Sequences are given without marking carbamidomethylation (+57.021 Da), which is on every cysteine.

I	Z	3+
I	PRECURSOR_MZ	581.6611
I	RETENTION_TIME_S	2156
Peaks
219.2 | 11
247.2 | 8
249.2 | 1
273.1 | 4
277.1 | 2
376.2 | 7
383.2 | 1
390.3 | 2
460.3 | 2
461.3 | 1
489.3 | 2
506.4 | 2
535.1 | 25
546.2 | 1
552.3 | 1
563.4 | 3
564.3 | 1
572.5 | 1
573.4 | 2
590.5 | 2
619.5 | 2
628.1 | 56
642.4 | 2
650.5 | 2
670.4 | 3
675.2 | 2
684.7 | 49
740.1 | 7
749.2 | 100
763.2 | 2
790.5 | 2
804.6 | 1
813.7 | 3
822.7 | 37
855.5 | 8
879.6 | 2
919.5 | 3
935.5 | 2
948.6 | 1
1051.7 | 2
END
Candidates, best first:
  VFELWGRPANLATIR, probability 0.99
Chemical formula: C81H127N23O20; Matched intensity: 86%; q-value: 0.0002; Neutral mass: 1741.961 Da
Explained peaks: 460.3 is y4, 855.5 is y8, 535.1 is y10^2+, 628.1 is y11^2+, 684.7 is y12^2+, 749.2 is y13^2+, 822.7 is y14^2+, 247.2 is b2, 376.2 is b3, 670.4 is y6-NH3, 740.1 is y13-H2O^2+, 813.7 is y14-H2O^2+, 219.2 is a2

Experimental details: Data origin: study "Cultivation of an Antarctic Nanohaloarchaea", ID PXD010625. The sample: run type: fraction series; organism: Candidatus Nanohaloarchaeum antarcticus with Halorubrum lacusprofundi (enrichment co-culture); material: cells (whole cell protein extract); extract: SDS-PAGE gel slice, in-gel trypsin digest; fraction: gel slice 95-175 kDa. Enzyme used for proteolysis: trypsin. Spectra from Orbitrap Fusion Lumos. MS2 resolution: low (0.5 m/z tolerance).